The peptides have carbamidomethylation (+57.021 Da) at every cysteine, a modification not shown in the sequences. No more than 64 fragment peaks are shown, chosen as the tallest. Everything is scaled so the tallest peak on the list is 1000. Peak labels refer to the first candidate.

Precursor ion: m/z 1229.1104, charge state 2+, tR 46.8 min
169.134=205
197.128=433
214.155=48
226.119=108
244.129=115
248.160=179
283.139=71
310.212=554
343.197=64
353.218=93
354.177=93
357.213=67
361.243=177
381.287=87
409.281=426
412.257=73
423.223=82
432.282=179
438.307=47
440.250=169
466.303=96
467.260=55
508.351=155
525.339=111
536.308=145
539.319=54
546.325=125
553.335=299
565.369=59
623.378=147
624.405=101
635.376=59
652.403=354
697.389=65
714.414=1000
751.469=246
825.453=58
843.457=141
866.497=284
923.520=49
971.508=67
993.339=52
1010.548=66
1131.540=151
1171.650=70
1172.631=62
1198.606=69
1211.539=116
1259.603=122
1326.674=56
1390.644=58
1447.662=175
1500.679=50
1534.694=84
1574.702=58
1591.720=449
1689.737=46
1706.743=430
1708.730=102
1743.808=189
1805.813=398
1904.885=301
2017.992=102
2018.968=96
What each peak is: 248.160 y2 +TK | 361.243 y3 +L | 432.282 y4 +A | 546.325 y5 +N | 714.414 y7 +PA | 843.457 y8 +E | 971.508 y9 +Q | 1131.540 y10 +C | 1259.603 y11 +Q | 1390.644 y12 +M | 1447.662 y13 +G | 1534.694 y14 +S | 1591.720 y15 +G | 1706.743 y16 +D | 1805.813 y17 +V | 1904.885 y18 +V | 244.129 b2 +DK | 440.250 b4 +PV | 553.335 b5 +I | 652.403 b6 +V | 751.469 b7 +V | 866.497 b8 +D | 923.520 b9 +G | 1010.548 b10 +S | 1198.606 b12 +GM | 1326.674 b13 +Q | 1743.808 b16 +CQE | 697.389 y7-17 | 825.453 y8-18 | 1574.702 y15-17 | 226.119 b2-18 | 423.223 b4-17 | 536.308 b5-17 | 635.376 b6-17 | 412.257 a4 | 525.339 a5 | 624.405 a6 | 169.134 PV-28 internal | 197.128 PV internal | 283.139 PAN internal | 310.212 PVI internal | 354.177 PANA internal | 409.281 PVIV internal | 438.307 KPVI internal | 467.260 PANAL internal | 508.351 PVIVV internal | 623.378 PVIVVD internal
First choice: DKPVIVVDGSGMQCQEPANALTK, 0.99
Modifications: only the fixed ones; Formula: C103H173N29O36S2; Calculated monoisotopic mass: 2456.2039 Da; Mass error: +0.9 ppm; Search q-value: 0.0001; Species: Escherichia coli; Precursor neutral mass: 2456.206 Da; Residues the ladder does not order: D1-K2, P3-V4, P17-A18, T22-K23

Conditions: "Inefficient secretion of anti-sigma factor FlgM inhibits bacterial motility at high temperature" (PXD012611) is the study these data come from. Derived from Escherichia coli. The study compares the proteome and transcriptome of Escherichia coli grown at 37°C and at febrile 42°C to explain why motility drops at high temperature. Proteomes were measured by data-independent acquisition, with a project-specific spectral library built from a pooled peptide sample split into high-pH fractions. Experimental condition: run type: fraction series; material: cells; pool: peptides of all growth temperatures (37°C and 42°C); extract: high pH reversed-phase peptide fraction. enzyme=trypsin. Instrument used: Q Exactive.